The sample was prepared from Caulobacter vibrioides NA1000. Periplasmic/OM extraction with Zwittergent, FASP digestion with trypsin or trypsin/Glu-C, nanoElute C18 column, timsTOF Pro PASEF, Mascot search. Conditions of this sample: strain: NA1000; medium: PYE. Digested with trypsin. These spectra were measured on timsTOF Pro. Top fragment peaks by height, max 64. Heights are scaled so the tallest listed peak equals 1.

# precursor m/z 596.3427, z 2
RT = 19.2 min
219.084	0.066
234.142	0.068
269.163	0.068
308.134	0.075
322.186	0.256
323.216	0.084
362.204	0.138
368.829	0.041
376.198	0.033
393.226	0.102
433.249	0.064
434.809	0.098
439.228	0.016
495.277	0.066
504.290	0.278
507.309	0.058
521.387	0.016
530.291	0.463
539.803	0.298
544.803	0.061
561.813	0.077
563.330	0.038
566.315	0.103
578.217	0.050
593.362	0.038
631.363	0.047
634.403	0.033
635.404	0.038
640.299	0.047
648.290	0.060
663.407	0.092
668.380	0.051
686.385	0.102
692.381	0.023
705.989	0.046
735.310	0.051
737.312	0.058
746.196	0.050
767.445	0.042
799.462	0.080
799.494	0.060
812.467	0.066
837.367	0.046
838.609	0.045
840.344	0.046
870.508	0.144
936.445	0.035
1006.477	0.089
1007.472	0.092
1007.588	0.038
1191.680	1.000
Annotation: y2 (234.142); y4 (362.204); y5 (433.249); y6 (530.291); y8 (686.385); y9 (799.462); y10 (870.508); y11^2+ (504.290); y12^2+ (539.803); b3 (322.186); b4 (393.226); b6 (563.330); y8-H2O (668.380); y11-H2O^2+ (495.277); b9-H2O (812.467); prec (1191.680)
Suggested sequence: IAHALGVPAGASK - 0.99
Modifications: none
Chemical formula: C53H90N16O15
Mass error: -5.3 ppm
Matched intensity: 63%
Protein: Porphobilinogen deaminase (hemC, B8GXG1)
Species: Caulobacter vibrioides
Measured neutral mass: 1190.671 Da